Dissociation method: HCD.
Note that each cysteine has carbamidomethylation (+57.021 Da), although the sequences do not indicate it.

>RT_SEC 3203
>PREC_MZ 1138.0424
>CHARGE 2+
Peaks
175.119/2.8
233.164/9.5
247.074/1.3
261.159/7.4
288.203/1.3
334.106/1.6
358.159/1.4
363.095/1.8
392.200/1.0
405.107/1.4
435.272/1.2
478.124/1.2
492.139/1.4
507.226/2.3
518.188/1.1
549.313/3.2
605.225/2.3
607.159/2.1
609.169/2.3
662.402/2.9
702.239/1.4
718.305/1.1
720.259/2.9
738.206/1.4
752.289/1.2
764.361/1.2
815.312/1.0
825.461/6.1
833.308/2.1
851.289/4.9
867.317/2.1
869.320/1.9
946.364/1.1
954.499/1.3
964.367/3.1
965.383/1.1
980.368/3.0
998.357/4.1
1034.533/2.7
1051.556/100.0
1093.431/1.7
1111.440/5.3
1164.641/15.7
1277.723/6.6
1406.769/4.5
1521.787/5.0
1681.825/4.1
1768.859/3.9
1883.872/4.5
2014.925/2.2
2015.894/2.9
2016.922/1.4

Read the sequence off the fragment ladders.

The precursor has m/z 1138.0424 and charge 2+, which gives a neutral mass of 2274.070 Da.

Beginning at water plus a proton (19.018), read the y ions from the C-terminus:
y1 175.119: +156.101 = R
y2 288.203: +113.084 = L/I
y3 435.272: +147.069 = F
y4 549.313: +114.041 = N
y5 662.402: +113.089 = L/I
y6 825.461: +163.059 = Y
y7 954.499: +129.038 = E
y8 1051.556: +97.057 = P
y9 1164.641: +113.085 = L/I
y10 1277.723: +113.082 = L/I
y11 1406.769: +129.046 = E
y12 1521.787: +115.018 = D
y13 1681.825: +160.038 = C(+57.02)
y14 1768.859: +87.034 = S
y15 1883.872: +115.013 = D
y16 2014.925: +131.053 = M
How far from the last y ion to MH+? 260.15 = a gap that may be F + L/I (this step gives no order)

Starting from a proton (1.007), the b series reads from the N-terminus:
b2 261.159: +260.152 = a gap that may be F + L/I (this step gives no order)
b3 392.200: +131.041 = M
b4 507.226: +115.026 = D
b? 869.320: +362.094 = a gap, left open
b? 998.357: +129.037 = E
b? 1111.440: +113.083 = L/I

Sequence with mass gaps: {260.152}MDSCDELLPEYLNFLR. I and L are not distinguished.

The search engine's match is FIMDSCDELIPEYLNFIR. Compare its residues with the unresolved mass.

260.152 = FI (calculated 260.152)
Whole peptide: calculated 2274.070 Da, measured 2274.070.

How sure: 0.99
Ions assigned: 175.119 y1, 233.164 a2, 247.074 internal MD, 261.159 b2, 288.203 y2, 334.106 internal MDS, 358.159 internal DEL, 363.095 internal DSC, 392.200 b3, 405.107 internal CDE, 435.272 y3, 478.124 internal DSCD, 492.139 internal SCDE, 507.226 b4, 518.188 internal CDEL, 549.313 y4, 662.402 y5, 764.361 internal PEYLNF, 825.461 y6, 869.320 b7, 954.499 y7, 998.357 b8, 1034.533 y8-NH3, 1051.556 y8, 1093.431 b9-H2O, 1111.440 b9, 1164.641 y9, 1277.723 y10, 1406.769 y11, 1521.787 y12, 1681.825 y13, 1768.859 y14, 1883.872 y15, 2014.925 y16